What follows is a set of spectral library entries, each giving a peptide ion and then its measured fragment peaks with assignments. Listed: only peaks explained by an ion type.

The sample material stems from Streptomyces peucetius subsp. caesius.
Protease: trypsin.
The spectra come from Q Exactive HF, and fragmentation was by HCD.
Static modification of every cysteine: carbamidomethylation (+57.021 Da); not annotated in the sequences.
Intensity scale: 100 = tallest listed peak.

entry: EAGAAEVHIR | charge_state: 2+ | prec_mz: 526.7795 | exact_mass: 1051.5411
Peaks
84.045 : 12 = imm(E-H2O)
86.097 : 19 = imm(L/I)
101.071 : 25 = int(AG-CO)
102.055 : 12 = a1
110.072 : 20 = imm(H)
112.087 : 7 = imm(R-NH3)
115.087 : 20 = int(AA-CO)
129.066 : 16 = int(AG)
143.082 : 17 = int(AA)
158.092 : 10 = y1-NH3
173.092 : 58 = a2
175.119 : 75 = y1
183.077 : 58 = b2-H2O
200.103 : 56 = int(AGA)
201.088 : 29 = b2
240.099 : 12 = b3-H2O
258.108 : 15 = b3
271.142 : 6 = int(AGAA)
288.202 : 35 = y2
311.135 : 58 = b4-H2O
318.187 : 6 = y5-H2O++
362.708 : 25 = y6++
382.171 : 17 = b5-H2O
398.230 : 8 = y7++
425.261 : 56 = y3
426.737 : 18 = y8++
517.774 : 11 = precursor-H2O++
524.333 : 67 = y4
653.375 : 73 = y5
707.385 : 7 = y6-NH3
724.410 : 100 = y6
795.448 : 12 = y7
852.469 : 47 = y8
//
How sure: 99%